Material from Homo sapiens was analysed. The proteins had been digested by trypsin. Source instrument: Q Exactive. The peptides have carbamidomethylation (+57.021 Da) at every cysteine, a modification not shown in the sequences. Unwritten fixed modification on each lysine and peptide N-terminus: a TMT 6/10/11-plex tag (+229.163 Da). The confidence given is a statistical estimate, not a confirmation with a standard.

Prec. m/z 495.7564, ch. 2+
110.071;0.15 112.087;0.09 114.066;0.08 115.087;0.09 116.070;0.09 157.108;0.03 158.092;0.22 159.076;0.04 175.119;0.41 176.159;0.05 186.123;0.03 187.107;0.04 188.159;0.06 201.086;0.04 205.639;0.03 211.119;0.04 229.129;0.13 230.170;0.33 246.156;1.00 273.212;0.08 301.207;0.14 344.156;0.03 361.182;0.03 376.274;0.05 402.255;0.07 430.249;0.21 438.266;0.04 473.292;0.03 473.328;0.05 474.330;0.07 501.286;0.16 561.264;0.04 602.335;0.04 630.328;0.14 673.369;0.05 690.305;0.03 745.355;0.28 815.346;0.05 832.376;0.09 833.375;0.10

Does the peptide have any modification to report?
Negative.

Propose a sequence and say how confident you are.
{"AEAEDAR": 0.99}

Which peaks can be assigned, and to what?
175.119 y1 +R; 246.156 y2 +A; 361.182 y3 +D; 561.264 y5 +AE; 690.305 y6 +E; 301.207 b1 +A; 430.249 b2 +E; 501.286 b3 +A; 630.328 b4 +E; 745.355 b5 +D; 157.108 y1-H2O; 158.092 y1-NH3; 229.129 y2-NH3; 344.156 y3-NH3; 273.212 a1; 402.255 a2; 473.292 a3; 602.335 a4; 201.086 int EA; 112.087 Imm-R-NH3; 230.170 cleaved tag

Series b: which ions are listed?
b1, b2, b3, b4 and b5.

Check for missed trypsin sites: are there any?
Zero.

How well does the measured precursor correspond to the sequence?
Calculation gives m/z 495.7563, hence an error of +0.2 ppm.

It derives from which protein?
C-Jun-amino-terminal kinase-interacting protein 4 (SPAG9, O60271), residues 478 to 484; the same sequence is also encoded elsewhere (other genes: 1).